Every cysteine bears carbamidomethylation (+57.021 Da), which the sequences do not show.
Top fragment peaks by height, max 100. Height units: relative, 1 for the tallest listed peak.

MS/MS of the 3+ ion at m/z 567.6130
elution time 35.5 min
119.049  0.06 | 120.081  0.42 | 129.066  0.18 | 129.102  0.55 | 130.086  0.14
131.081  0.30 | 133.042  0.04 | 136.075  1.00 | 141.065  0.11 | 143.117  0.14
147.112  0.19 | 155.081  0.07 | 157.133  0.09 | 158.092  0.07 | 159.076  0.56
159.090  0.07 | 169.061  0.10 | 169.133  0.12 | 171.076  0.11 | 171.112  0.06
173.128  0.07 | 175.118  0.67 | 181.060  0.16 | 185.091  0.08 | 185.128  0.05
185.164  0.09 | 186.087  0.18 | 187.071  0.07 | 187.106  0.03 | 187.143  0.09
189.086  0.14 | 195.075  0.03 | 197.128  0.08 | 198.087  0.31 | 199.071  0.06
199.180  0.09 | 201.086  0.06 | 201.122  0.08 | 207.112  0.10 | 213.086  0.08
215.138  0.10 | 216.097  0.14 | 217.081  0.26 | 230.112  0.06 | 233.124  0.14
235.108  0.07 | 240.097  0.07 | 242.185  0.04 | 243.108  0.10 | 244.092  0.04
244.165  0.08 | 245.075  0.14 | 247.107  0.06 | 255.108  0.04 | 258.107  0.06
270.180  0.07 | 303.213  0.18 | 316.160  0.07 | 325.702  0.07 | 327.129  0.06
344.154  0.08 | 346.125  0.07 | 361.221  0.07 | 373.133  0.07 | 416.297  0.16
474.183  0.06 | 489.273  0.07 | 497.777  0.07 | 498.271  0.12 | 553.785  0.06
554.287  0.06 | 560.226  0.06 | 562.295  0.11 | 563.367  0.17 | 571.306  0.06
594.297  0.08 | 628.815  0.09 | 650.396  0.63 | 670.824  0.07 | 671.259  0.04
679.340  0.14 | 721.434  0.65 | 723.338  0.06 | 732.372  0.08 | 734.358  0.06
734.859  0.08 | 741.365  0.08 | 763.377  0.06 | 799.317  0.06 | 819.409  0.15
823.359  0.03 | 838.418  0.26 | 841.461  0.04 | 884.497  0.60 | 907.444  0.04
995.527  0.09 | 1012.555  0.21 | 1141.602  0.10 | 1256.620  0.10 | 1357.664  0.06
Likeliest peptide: TGGQTDEQYASFLKR (prob. 99%)
Modifications: none
Chemical formula: C73H113N21O26
Theoretical neutral mass: 1699.8166 Da
Intensity explained: 67%
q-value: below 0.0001
From protein: Uncharacterized protein (PHATRDRAFT_25521, B7FTD2)
Stretches of unproven order: T1-G2
Explained peaks:
* 120.081 = imm. F
* 131.081 = a2+
* 136.075 = imm. Y
* 141.065 = b2-H2O+
* 158.092 = y1-NH3+
* 159.076 = b2+
* 175.118 = y1+
* 186.087 = GQ internal
* 189.086 = TD-CO internal
* 198.087 = b3-H2O+
* 199.071 = TD-H2O internal
* 207.112 = YA-CO internal
* 216.097 = b3+
* 217.081 = TD internal
* 230.112 = QT internal
* 235.108 = YA internal
* 240.097 = EQ-H2O internal
* 242.185 = LK internal
* 243.108 = GGQ internal
* 245.075 = DE internal
* 258.107 = EQ internal
* 303.213 = y2+
* 316.160 = a4+
* 325.702 = y5++
* 327.129 = b4-NH3+
* 344.154 = b4+
* 346.125 = TDE internal
* 361.221 = y6++
* 373.133 = DEQ internal
* 416.297 = y3+
* 474.183 = QTDE internal
* 497.777 = y8-H2O++
* 498.271 = y8-NH3++
* 560.226 = b6+
* 562.295 = y9-H2O++
* 563.367 = y4+
* 571.306 = y9++
* 628.815 = y10++
* 650.396 = y5+
* 670.824 = y11-NH3++
* 671.259 = b7-H2O+
* 679.340 = y11++
* 721.434 = y6+
* 734.358 = y12-H2O++
* 734.859 = y12-NH3++
* 799.317 = b8-H2O+
* 884.497 = y7+
* 995.527 = y8-NH3+
* 1012.555 = y8+
* 1141.602 = y9+
* 1256.620 = y10+
* 1357.664 = y11+

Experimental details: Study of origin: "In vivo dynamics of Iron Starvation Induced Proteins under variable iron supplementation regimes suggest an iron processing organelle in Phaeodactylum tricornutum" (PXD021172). Sample origin: Phaeodactylum tricornutum. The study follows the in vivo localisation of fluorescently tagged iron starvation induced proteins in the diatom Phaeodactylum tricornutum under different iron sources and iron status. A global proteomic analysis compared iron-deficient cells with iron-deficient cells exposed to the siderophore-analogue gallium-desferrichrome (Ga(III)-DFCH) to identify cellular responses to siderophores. Conditions of this sample: material: cells. Protein cleavage by trypsin. Mass spectrometer: Q Exactive Plus.